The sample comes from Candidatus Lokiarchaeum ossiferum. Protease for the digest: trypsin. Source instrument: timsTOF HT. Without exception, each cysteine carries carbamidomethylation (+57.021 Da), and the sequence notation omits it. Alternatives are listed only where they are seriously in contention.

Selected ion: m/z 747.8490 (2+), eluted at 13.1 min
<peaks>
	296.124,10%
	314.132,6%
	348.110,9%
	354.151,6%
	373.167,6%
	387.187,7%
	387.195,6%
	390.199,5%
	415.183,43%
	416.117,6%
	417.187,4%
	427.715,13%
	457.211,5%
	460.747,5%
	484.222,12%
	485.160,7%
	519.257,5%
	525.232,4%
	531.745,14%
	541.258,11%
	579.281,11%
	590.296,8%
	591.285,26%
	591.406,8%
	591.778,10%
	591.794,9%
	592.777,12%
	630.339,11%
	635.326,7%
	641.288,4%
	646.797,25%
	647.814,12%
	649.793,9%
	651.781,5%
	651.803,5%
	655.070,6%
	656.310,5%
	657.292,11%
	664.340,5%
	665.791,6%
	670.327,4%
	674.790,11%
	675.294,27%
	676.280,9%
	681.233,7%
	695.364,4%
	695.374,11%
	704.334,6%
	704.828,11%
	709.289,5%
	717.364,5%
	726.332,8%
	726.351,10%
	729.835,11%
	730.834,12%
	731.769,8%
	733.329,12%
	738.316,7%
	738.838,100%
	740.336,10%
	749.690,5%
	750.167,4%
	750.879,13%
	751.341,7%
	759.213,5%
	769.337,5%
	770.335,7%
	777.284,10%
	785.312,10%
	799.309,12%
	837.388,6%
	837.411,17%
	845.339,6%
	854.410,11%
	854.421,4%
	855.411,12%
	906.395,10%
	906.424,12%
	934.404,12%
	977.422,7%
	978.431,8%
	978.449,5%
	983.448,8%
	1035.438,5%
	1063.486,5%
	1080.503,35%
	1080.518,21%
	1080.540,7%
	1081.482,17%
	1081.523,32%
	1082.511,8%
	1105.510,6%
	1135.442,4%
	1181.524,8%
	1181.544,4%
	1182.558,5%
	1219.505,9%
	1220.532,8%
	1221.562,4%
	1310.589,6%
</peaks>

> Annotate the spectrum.
b3-H2O	296.124
b3	314.132
y3-NH3	373.167
a4	387.187
y3	390.199
b4	415.183
y7^2	427.715
y9-H2O^2	531.745
y10^2	591.285
b6	641.288
y11-H2O^2	646.797
b12-H2O^2	665.791
b12^2	674.790
y12^2	704.334
y6	726.351
precursor-H2O^2	738.838
b7-H2O	751.341
b7	769.337
y7-NH3	837.388
y7	854.410
y7+i	855.411
b8	906.395
b9	977.422
b9+i	978.431
y8	983.448
y9-NH3	1063.486
y9	1080.503
b10	1105.510
y10	1181.544
y11	1310.589

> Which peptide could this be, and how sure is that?
SPETPEQHAQNEK, 99%

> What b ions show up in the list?
b3, b4, b6, b7, b8, b9, b10 and b12.

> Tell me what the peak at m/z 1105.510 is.
Peak m/z 1105.510 -> b10: the first 10 residues (SPETPEQHAQ), charge 1+.

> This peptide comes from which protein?
Butyrate:acetyl-CoA coenzyme A-transferase (NEF87_002311, A0ABY6HRH6), residues 204 to 216.

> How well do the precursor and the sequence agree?
Taking 747.8446 as the calculated m/z, the error equals +5.9 ppm.